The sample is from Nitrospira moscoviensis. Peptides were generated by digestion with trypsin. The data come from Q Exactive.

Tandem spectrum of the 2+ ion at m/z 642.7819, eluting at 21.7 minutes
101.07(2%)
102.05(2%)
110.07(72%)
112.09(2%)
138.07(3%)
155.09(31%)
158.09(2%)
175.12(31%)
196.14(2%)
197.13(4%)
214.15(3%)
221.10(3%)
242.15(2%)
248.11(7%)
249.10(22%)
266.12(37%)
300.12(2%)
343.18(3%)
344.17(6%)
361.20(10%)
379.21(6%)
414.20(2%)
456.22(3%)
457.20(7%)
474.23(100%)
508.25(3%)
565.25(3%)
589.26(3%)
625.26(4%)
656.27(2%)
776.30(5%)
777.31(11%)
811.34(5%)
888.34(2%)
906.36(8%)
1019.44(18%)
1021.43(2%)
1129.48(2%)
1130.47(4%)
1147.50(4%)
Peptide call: HQLEGMDPSDR
Probability: 99%
Modifications: none
Calculated mass: 1283.5564 Da
Explained intensity: 84%
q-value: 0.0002
Source protein: Uncharacterized protein (NITMOv2_0635, A0A0K2G7X3)
Taxon: Nitrospira moscoviensis
Measured neutral mass: 1283.549 Da
Stretches of unproven order: G5-M6, P8-D10
Assignments: 175.12 [y1+], 474.23 [y4+], 589.26 [y5+], 777.31 [y7+], 906.36 [y8+], 1019.44 [y9+], 1147.50 [y10+], 266.12 [b2+], 379.21 [b3+], 508.25 [b4+], 811.34 [b7+], 158.09 [y1-NH3+], 456.22 [y4-H2O+], 457.20 [y4-NH3+], 1130.47 [y10-NH3+], 565.25 [y10-H2O++], 248.11 [b2-H2O+], 249.10 [b2-NH3+], 361.20 [b3-H2O+], 214.15 [int(QL-CO)], 242.15 [int(QL)], 300.12 [int(DPS)], 101.07 [Imm-Q], 102.05 [Imm-E], 110.07 [Imm-H], 112.09 [Imm-R-NH3]